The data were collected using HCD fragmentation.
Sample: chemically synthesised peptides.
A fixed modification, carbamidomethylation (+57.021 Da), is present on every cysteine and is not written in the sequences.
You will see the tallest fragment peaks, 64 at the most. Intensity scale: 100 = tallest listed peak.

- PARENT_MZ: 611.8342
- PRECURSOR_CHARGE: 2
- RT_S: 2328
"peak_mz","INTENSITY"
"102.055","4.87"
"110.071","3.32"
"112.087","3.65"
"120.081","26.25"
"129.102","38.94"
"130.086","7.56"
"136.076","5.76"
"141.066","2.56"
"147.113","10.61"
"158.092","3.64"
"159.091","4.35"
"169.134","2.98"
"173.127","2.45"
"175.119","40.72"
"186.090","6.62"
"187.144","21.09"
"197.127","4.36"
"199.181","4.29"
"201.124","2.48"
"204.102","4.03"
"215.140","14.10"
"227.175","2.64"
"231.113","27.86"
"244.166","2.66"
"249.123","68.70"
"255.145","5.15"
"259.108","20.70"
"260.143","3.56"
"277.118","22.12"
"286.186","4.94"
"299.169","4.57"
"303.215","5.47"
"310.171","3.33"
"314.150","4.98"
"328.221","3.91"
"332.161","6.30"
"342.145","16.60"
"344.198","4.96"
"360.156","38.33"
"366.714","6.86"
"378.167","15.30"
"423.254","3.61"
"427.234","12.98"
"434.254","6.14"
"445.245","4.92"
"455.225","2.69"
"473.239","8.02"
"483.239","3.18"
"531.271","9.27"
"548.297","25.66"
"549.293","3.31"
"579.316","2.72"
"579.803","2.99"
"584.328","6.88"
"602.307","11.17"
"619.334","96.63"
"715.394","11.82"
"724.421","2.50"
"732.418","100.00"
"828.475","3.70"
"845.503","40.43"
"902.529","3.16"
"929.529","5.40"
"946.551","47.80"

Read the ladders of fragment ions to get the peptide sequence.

The precursor, m/z 611.8342 with charge state 2+, has neutral mass 1221.654 Da.

y-ion ladder, read starting at the C-terminus, from H2O plus a proton (19.018):
y1 175.119: +156.101 = R
y2 303.215: +128.096 = K
y3 434.254: +131.039 = M
y4 548.297: +114.043 = N
y5 619.334: +71.037 = A
y6 732.418: +113.084 = L/I
y7 845.503: +113.085 = L/I
y8 946.551: +101.048 = T
Whole peptide (MH+) minus the last y ion: 276.11 = perhaps E + F (order unknown)

Take a proton (1.007) as the start and read the b series from the N-terminus:
b2 277.118: +276.111 = perhaps E + F (order unknown)
b3 378.167: +101.049 = T

Putting the steps together: [276.111]TLLANMKR. This is not a full sequence. Read L as L or I.

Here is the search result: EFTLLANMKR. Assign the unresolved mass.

EF weighs 276.111, for the gap of 276.111.
The peptide's calculated mass is 1221.654 Da.

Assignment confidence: 0.99
What each peak is:
732.418 y6+
619.334 y5+
249.123 a2+
946.551 y8+
175.119 y1+
845.503 y7+
360.156 b3-H2O+
120.081 Imm-F
548.297 y4+
277.118 b2+
187.144 internal TL-CO
259.108 b2-H2O+
378.167 b3+
215.140 internal TL
715.394 y6-NH3+
602.307 y5-NH3+
531.271 y4-NH3+
473.239 b4-H2O+
366.714 y6++
434.254 y3+
303.215 y2+
929.529 y8-NH3+
286.186 y2-NH3+
102.055 a1+
299.169 internal LAN
197.127 internal TL-H2O
199.181 internal LL-CO
328.221 internal TLL
828.475 y7-NH3+
112.087 Imm-R-NH3
158.092 y1-NH3+
423.254 y7++
260.143 internal MK
310.171 y5++
227.175 internal LL